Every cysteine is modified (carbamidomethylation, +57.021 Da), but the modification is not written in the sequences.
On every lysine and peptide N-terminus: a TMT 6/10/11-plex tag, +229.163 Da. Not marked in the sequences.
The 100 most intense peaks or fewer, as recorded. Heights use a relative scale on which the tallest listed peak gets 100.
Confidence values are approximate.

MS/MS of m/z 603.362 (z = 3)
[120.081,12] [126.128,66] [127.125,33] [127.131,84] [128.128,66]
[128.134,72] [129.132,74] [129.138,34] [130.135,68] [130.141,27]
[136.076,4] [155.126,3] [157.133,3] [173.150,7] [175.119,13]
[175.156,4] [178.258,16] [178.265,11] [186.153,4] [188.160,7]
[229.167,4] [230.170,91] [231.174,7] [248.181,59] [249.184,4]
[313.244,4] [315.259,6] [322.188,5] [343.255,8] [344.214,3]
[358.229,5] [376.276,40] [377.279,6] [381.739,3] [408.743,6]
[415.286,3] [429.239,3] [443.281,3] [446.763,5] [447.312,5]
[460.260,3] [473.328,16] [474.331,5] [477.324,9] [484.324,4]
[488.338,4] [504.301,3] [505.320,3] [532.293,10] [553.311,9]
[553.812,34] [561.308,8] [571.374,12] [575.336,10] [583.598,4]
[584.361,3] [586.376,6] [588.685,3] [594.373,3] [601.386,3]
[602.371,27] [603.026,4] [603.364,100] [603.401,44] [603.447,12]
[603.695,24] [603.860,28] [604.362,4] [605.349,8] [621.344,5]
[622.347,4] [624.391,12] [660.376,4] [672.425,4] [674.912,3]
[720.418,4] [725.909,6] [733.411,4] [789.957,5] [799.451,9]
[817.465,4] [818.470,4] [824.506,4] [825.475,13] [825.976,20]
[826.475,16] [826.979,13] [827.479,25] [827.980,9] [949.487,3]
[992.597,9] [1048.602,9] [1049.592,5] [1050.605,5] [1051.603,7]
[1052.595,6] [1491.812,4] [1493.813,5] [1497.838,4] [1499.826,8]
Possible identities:
- TETVRPASIFTK	confident, 99%
Modifications: only the fixed ones; Explained intensity: 57%; Cleavages seen: 8 of 11; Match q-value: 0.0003; Protein match: Carnitine O-palmitoyltransferase 2, mitochondrial (Cpt2, G3GTN3); Neutral mass: 1807.064 Da
Identified fragments:
120.08  immonium F
126.13  tag reporter
127.13  tag reporter
127.13  tag reporter
128.13  tag reporter
128.13  tag reporter
129.13  tag reporter
129.14  tag reporter
130.14  tag reporter
130.14  tag reporter
230.17  tag ion
231.17  tag ion 13C
376.28  y1
377.28  y1 13C
408.74  b5²⁺
460.26  b2
477.32  y2
561.31  b3
603.36  precursor³⁺
603.70  precursor³⁺ 13C
624.39  y3
660.38  b4
674.91  y10²⁺
799.45  b5-NH3
824.51  y5
992.60  y7

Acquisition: Taxon: Cricetulus griseus. Recorded for this sample: tmt channels: CHO-K1-IgG cells, CHL-YN-IgG cells, lung tissue (triplicates); fraction: 12. For digestion, trypsin was used. Precursors were fragmented using HCD; instrument: Orbitrap Fusion Lumos.